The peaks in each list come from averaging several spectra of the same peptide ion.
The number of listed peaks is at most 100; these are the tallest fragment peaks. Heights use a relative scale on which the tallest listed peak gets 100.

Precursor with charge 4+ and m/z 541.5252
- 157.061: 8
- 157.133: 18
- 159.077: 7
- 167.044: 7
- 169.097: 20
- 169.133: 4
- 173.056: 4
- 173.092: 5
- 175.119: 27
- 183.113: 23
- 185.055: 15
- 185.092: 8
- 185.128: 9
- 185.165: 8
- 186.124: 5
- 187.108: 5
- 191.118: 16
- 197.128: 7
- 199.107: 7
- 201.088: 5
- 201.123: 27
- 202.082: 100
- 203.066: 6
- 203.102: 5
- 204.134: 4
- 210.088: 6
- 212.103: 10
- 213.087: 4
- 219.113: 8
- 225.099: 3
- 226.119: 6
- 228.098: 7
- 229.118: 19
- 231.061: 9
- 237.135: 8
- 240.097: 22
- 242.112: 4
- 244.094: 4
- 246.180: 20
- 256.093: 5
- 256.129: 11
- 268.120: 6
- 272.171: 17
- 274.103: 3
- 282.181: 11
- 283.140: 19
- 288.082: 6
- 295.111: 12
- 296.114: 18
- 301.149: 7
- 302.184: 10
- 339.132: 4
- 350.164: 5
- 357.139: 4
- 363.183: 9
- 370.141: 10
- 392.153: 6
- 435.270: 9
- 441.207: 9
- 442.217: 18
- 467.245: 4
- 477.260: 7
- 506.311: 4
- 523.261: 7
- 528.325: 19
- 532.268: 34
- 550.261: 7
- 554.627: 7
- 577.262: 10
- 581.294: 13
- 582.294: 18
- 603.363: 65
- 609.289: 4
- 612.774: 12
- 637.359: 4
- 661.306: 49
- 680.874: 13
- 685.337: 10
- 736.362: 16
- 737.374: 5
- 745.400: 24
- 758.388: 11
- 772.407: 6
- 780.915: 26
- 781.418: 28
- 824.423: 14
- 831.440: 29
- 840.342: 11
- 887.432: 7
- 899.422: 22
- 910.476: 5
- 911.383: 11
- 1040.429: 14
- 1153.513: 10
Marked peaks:
y1	175.119
a2	201.123
b2	229.118
int. DGT-H2O	256.093
int. DGT	274.103
int. PAL	282.181
int. DDG	288.082
y5++	302.184
y3	435.270
int. RNNG	442.217
y4	506.311
y15+++	554.627
y5	603.363
y11++	637.359
y12++	680.874
y13++	745.400
y14-NH3++	772.407
y14++	780.915
y14++ M+1	781.418
y15++	831.440
y17++	910.476
Peptide: LDDGTTAESTRNNGKPALFR
How sure: 0.99
Modified residues: none | Elemental formula: C90H147N29O33

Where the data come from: The analysed material came from Escherichia coli. The peptide ions were fragmented by HCD.